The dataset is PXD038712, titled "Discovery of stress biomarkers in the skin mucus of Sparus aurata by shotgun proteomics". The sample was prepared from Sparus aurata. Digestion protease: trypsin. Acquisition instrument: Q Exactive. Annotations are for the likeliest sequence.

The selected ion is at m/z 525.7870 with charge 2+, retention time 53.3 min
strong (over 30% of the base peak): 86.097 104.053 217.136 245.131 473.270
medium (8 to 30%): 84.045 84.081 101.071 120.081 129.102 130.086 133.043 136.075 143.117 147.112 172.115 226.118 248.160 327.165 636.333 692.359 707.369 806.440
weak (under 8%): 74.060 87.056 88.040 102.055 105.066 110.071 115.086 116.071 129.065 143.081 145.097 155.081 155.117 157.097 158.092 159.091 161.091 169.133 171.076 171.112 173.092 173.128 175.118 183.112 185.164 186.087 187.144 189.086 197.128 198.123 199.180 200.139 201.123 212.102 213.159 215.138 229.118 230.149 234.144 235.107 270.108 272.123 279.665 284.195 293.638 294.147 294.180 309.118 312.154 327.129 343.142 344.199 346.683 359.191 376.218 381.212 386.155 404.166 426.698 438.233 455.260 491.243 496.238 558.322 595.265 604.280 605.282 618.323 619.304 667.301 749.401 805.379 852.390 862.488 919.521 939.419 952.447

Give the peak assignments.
{"147.112": "y1 +K", "248.160": "y2 +T", "376.218": "y3 +Q", "473.270": "y4 +P", "636.333": "y5 +Y", "707.369": "y6 +A", "806.440": "y7 +V", "919.521": "y8 +L", "245.131": "b2 +ML", "344.199": "b3 +V", "129.102": "y1-H2O", "130.086": "y1-NH3", "230.149": "y2-H2O", "359.191": "y3-NH3", "455.260": "y4-H2O", "618.323": "y5-H2O", "619.304": "y5-NH3", "217.136": "a2", "143.117": "int. VA-CO", "171.112": "int. VA", "185.164": "int. LV-CO", "198.123": "int. PQ-CO", "213.159": "int. LV", "226.118": "int. PQ", "235.107": "int. AY", "284.195": "int. LVA", "327.165": "int. PQT", "74.060": "imm. T", "84.045": "imm. Q-NH3", "84.081": "imm. K-NH3", "86.097": "imm. L/I", "101.071": "imm. Q", "104.053": "imm. M", "136.075": "imm. Y"}

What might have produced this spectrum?
MLVAYPQTK (confidence 99%)
Another precursor seems to contribute: LSC[Carbamidomethyl]PVDFSK [z=2] - b2 201.123, y2 234.144, y3 381.212, y4 496.238, y6 692.359, y7 852.390, y8 939.419